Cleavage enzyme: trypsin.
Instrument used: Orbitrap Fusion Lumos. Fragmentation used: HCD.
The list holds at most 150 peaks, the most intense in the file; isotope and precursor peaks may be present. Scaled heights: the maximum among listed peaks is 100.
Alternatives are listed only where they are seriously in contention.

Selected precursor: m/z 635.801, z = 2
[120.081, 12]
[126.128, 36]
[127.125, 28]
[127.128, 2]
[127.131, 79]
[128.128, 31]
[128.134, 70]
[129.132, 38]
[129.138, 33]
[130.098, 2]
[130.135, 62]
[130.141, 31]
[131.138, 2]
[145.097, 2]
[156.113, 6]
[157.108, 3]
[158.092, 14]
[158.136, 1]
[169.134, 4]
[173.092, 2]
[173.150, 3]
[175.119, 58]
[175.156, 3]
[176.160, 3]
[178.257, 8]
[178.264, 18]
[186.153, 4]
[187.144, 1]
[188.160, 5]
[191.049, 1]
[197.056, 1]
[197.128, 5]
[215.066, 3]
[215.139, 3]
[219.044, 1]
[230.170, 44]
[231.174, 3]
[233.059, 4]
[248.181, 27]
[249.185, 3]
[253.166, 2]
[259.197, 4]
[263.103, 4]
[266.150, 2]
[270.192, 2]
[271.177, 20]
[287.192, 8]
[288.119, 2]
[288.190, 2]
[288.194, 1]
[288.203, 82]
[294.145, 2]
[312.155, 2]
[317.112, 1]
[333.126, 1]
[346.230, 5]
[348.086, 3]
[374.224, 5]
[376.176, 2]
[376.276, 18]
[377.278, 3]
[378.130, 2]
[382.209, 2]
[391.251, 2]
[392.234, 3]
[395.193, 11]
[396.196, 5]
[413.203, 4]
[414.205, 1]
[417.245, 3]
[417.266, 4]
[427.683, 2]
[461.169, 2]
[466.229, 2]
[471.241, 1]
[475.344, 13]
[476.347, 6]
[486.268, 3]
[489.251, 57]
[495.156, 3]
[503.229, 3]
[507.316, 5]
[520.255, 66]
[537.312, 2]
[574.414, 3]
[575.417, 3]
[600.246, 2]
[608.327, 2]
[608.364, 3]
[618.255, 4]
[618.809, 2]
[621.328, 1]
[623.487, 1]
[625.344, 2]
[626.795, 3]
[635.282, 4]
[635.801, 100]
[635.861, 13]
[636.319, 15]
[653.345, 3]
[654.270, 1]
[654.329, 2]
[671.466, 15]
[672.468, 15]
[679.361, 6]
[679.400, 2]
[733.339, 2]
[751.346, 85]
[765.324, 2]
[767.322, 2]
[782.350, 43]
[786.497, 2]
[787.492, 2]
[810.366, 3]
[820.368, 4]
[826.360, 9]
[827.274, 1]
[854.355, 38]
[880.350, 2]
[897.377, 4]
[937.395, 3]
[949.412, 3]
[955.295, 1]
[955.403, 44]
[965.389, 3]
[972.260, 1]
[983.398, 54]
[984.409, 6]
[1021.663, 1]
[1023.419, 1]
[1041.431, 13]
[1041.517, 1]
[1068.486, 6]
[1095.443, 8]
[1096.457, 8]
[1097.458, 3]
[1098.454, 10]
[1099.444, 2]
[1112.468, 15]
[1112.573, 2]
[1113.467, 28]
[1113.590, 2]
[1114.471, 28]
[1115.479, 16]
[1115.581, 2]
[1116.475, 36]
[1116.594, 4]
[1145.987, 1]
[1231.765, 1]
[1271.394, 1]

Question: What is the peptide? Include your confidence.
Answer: [+229.1629]-GSDFDCELR
Posterior probability: 99%
Other candidates: none close

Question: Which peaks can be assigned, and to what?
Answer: 175.119 is y1, 288.203 is y2, 417.245 is y3, 520.255 is y4, 782.350 is y6, 897.377 is y7, 287.192 is b1, 374.224 is b2, 489.251 is b3, 751.346 is b5, 854.355 is b6, 983.398 is b7, 157.108 is y1-H2O, 158.092 is y1-NH3, 270.192 is y2-H2O, 271.177 is y2-NH3, 503.229 is y4-NH3, 618.255 is y5-NH3, 765.324 is y6-NH3, 880.350 is y7-NH3, 471.241 is b3-H2O, 733.339 is b5-H2O, 965.389 is b7-H2O, 259.197 is a1, 346.230 is a2, 826.360 is a6, 955.403 is a7, 626.795 is p-H2O++, 635.801 is p++, 191.049 is DC-CO internal, 219.044 is DC internal, 233.059 is CE internal, 263.103 is DF internal, 348.086 is DCE internal, 378.130 is DFD internal, 461.169 is DCEL internal, 495.156 is FDCE internal, 120.081 is immonium F, 230.170 is whole tag, 126.128 is tag reporter, 127.125 is tag reporter, 127.128 is tag reporter, 127.131 is tag reporter, 128.128 is tag reporter, 128.134 is tag reporter, 129.132 is tag reporter, 129.138 is tag reporter, 130.135 is tag reporter, 130.141 is tag reporter, 131.138 is tag reporter, 231.174 is whole tag isotope, 288.194 is b1 isotope, 984.409 is b7 isotope